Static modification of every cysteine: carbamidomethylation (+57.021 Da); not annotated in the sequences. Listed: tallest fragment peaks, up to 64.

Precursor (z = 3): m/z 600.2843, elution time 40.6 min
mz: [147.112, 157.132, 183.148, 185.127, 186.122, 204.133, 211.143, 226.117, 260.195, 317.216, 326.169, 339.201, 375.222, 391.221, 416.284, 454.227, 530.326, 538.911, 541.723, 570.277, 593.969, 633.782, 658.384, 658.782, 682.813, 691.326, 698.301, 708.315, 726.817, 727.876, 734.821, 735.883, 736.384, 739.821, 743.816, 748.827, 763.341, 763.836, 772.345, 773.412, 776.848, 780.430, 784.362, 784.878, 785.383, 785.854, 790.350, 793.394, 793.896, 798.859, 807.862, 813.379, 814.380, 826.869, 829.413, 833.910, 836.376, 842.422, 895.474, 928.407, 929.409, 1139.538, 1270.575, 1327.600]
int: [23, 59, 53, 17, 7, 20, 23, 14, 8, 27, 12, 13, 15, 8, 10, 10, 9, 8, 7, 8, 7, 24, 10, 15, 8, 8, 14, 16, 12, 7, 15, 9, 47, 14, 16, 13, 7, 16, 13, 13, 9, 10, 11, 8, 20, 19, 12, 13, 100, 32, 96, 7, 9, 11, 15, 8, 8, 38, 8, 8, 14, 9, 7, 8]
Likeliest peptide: AIAQVGTISANSDETVGK, carrying a calcium ion in place of two protons (+37.947 Da) at an undetermined site (40%); alternatively other (60%)
Observed mass: 1797.831 Da
Annotated peaks: 147.11 (y1); 157.13 (a2); 185.13 (b2); 186.12 (y2-H2O); 204.13 (y2); 538.91 (y16+++); 658.78 (y13++); 708.32 (y14++); 763.34 (y15-H2O++); 763.84 (y15-NH3++); 772.35 (y15++); 798.86 (y16-H2O++); 807.86 (y16++)

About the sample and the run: The protein sample was treated with trypsin for digestion. Instrument = Orbitrap Fusion Lumos; fragmentation = HCD.